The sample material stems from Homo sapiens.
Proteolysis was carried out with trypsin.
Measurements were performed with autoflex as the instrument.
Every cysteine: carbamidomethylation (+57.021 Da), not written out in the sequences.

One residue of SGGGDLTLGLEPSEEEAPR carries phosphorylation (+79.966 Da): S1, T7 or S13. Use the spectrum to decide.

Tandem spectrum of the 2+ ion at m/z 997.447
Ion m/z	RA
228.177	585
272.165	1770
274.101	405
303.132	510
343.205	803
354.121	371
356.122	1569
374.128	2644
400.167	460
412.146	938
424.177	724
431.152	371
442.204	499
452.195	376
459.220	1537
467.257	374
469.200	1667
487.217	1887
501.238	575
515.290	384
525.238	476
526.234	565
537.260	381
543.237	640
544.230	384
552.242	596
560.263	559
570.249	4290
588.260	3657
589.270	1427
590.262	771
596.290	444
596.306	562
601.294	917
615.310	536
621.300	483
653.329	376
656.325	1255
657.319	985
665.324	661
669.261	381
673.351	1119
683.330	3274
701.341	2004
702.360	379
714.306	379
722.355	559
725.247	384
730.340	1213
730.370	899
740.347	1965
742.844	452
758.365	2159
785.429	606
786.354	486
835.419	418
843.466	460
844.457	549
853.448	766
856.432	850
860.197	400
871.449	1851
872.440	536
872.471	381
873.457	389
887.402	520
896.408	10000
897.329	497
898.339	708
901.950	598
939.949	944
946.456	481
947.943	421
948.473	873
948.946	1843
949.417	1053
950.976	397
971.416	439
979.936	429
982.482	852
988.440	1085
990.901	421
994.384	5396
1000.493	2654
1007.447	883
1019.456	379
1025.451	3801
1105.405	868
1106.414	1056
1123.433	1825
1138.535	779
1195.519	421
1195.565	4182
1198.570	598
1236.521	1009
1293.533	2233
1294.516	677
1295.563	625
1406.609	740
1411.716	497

S13 carries the modification: SGGGDLTLGLEPS(ph)EEEAPR. The site that agrees with b7 at 588.260, y8 at 994.384 and b11 at 1000.493 is S13 and not T7. Placement on S13 fits b7 at 588.260, y8 at 994.384 and b11 at 1000.493; placement on S1 does not.

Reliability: very strong
Assigned peaks: y3 (343.205), b5-H2O (356.122), b5 (374.128), a6 (459.220), b6-H2O (469.200), b6 (487.217), a7 (560.263), b7-H2O (570.249), b7 (588.260), y5 (601.294), a8 (673.351), b8-H2O (683.330), b8 (701.341), y6 (730.340), a9 (730.370), b9-H2O (740.347), b9 (758.365), b10-H2O (853.448), b10 (871.449), y8-H3PO4 (896.408), y7 (897.329), b11-H2O (982.482), precursor-H2O++ (988.440), y8 (994.384), b11 (1000.493), y9-H3PO4 (1025.451), y9-H2O (1105.405), y9-NH3 (1106.414), y9 (1123.433), y10-H3PO4 (1138.535), y11-H3PO4 (1195.565), y10 (1236.521), y11 (1293.533), y12 (1406.609)